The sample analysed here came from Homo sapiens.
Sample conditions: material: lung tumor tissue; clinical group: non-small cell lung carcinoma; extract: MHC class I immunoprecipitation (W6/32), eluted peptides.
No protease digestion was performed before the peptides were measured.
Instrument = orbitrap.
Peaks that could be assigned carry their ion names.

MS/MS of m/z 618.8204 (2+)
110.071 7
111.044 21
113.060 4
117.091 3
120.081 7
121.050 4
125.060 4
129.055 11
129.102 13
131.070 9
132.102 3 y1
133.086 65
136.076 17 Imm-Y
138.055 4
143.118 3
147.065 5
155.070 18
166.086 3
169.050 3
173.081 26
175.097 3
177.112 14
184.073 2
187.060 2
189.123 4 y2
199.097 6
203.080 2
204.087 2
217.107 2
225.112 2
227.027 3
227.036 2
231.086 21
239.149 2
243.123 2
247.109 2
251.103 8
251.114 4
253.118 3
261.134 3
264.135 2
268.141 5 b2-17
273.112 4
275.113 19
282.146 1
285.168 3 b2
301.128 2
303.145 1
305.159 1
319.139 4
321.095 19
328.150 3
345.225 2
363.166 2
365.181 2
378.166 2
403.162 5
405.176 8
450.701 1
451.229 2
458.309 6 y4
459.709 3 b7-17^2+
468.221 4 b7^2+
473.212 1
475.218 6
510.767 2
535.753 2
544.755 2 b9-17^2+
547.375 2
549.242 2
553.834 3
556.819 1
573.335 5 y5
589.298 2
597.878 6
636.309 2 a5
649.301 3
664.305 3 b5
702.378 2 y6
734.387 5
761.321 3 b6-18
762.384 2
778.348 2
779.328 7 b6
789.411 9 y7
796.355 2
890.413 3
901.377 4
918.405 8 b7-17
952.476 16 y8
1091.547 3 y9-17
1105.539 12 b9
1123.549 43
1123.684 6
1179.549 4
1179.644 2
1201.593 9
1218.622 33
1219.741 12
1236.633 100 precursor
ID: QRYSEDRIGL
Confidence: 99%
Calculated monoisotopic mass: 1235.6258 Da; Intensity explained: 29%; Cleavages seen: 8 of 9; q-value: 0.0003; Taxon: Homo sapiens; Measured neutral mass: 1235.626 Da